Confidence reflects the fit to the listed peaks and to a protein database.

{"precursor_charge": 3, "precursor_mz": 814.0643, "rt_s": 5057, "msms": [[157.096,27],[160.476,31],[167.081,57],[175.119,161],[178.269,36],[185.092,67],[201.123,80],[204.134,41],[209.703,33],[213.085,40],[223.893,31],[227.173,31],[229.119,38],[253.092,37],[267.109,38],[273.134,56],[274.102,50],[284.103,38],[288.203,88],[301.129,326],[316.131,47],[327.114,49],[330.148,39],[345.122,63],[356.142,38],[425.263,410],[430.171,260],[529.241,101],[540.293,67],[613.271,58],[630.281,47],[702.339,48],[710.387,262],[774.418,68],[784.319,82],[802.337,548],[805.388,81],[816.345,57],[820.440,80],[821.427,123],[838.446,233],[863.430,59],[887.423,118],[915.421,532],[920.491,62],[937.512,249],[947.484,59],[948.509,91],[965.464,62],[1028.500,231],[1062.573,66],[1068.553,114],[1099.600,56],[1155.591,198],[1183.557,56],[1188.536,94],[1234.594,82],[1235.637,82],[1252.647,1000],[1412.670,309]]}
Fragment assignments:
- 175.119: y1
- 288.203: y2
- 425.263: y3
- 540.293: y4
- 710.387: y6
- 838.446: y7
- 937.512: y8
- 1068.553: y9
- 1155.591: y10
- 1252.647: y11
- 1412.670: y12
- 301.129: b2
- 430.171: b3
- 529.241: b4
- 630.281: b5
- 802.337: b7
- 915.421: b8
- 1028.500: b9
- 1188.536: b10
- 820.440: y7-H2O
- 821.427: y7-NH3
- 920.491: y8-NH3
- 1235.637: y11-NH3
- 947.484: y17-H2O++
- 784.319: b7-H2O
- 273.134: a2
- 887.423: a8
- 157.096: int(PS-CO)
- 167.081: int(PS-H2O)
- 185.092: int(PS)
- 201.123: int(VT)
- 227.173: int(II)
- 229.119: int(EV)
- 253.092: int(DH)
- 267.109: int(HE)
- 274.102: int(TGD)
- 316.131: int(PSM)
- 327.114: int(C[Carbamidomethyl]PS-H2O)
- 345.122: int(C[Carbamidomethyl]PS)
Match: YHEVTGDIIC[Carbamidomethyl]PSMVQGIDHIR
Estimated confidence: 0.99
Modified residues: carbamidomethylation on C10 | Matched intensity: 85% | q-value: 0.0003 | Neutral mass: 2439.171 Da | Cleavage: one end was not made by the enzyme | Order not fixed by the main ion series: Y1-H2, G6-D7, G16-I17

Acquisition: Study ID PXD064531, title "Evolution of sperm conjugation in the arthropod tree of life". Peptides were produced with trypsin as the protease. The instrument was Orbitrap Fusion Lumos.